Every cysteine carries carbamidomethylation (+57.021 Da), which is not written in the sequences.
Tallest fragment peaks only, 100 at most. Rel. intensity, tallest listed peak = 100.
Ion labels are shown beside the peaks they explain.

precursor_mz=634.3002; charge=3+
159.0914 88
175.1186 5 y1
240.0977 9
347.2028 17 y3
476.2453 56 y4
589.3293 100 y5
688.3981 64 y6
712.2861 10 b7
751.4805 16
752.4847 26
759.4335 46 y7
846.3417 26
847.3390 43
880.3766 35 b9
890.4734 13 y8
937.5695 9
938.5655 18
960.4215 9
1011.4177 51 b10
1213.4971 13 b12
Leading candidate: DGLDSHSPAMMAVLETAR
Estimated confidence: secure
Mods: none
Explained intensity: 63%
Backbone bonds with an ion: 9 of 17
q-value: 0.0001
From protein: Alginate biosynthesis transcriptional regulatory protein AlgB (algB, Q88RJ6)
Precursor neutral mass: 1899.879 Da

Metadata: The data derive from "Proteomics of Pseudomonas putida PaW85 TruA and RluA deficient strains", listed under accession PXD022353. The sample material stems from Pseudomonas putida KT2440. The sample: strain: PaW85 (KT2440 isogenic); material: whole cells; genotype: truA deletion; medium: M9 glucose + casamino acids; time: mid-log phase. Digested with trypsin. MS instrument: LTQ Orbitrap XL.